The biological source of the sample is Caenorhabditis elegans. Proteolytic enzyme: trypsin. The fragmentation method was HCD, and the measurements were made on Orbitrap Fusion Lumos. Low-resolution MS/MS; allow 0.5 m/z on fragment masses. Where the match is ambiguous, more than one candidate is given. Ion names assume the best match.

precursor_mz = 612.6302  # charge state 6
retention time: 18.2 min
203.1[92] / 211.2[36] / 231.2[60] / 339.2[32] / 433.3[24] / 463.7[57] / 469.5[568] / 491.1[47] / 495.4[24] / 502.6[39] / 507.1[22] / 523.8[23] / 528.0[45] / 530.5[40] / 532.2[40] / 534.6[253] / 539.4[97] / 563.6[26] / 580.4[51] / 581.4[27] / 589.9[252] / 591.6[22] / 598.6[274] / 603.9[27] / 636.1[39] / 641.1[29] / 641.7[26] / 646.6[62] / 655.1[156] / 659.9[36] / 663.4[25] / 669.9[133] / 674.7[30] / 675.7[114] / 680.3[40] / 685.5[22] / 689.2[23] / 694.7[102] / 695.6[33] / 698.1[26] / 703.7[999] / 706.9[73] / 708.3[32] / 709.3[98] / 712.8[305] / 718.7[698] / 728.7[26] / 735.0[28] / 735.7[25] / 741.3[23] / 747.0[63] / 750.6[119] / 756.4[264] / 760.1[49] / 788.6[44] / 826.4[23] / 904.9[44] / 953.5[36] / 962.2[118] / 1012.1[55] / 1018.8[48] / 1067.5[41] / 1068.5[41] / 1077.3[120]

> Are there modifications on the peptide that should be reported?
Negative.

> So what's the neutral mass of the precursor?
Neutral mass = 6 × (m/z − 1.00728) = 3669.738 Da.

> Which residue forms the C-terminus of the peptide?
K, that is, lysine.

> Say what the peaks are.
580.4 y5
708.3 y6
1067.5 y10
534.6 y10^2
598.6 y11^2
655.1 y12^2
703.7 y13^2
231.2 b2
675.7 b17^3
1077.3 b18^2
718.7 b18^3
756.4 b19^3
680.3 b6-18
203.1 a2

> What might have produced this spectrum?
MVDSKHPEYDHEKPDQSEIPLQSGTNKFASQK
Posterior probability: 99%

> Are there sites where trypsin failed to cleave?
2, located after K5 and K27.

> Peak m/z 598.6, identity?
Identity of m/z 598.6: y11^2 - the last 11 residues (QSGTNKFASQK), charge 2+.